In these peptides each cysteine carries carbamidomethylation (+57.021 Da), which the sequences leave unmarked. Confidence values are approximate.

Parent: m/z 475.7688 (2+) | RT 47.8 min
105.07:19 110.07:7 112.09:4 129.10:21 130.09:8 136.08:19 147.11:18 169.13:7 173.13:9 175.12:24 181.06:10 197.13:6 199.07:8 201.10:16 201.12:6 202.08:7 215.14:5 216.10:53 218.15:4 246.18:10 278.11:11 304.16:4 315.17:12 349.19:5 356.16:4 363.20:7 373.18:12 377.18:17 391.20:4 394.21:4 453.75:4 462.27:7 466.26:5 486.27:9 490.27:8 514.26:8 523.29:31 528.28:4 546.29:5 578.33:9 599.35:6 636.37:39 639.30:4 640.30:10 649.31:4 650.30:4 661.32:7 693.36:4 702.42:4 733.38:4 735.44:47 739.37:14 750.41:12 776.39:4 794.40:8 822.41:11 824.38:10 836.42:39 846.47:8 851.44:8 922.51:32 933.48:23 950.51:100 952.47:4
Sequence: SQVLGGYVK
Assignment confidence: leaning, 65%
Next best: SQVIGGYVK [doubtful, 35%]
Peaks accounted for (top candidate): 129.10 is y(1)-H2O | 130.09 is y(1)-NH3 | 136.08 is imm. Y | 147.11 is y(1) | 199.07 is b(2)-NH3 | 216.10 is b(2) | 246.18 is y(2) | 278.11 is internal-GGY | 315.17 is b(3) | 377.18 is internal-GGYV | 391.20 is internal-LGGY | 466.26 is y(4) | 523.29 is y(5) | 636.37 is y(6) | 735.44 is y(7) | 846.47 is y(8)-NH3

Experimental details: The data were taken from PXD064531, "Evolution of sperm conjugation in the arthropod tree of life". Sample conditions: organism: Cuerna striata; material: spermatostyles (pooled from several males); extract: SDS-PAGE gel slice, in-gel tryptic digest; fraction: gel slice 2. The digest was prepared with trypsin. Instrument | Orbitrap Fusion Lumos.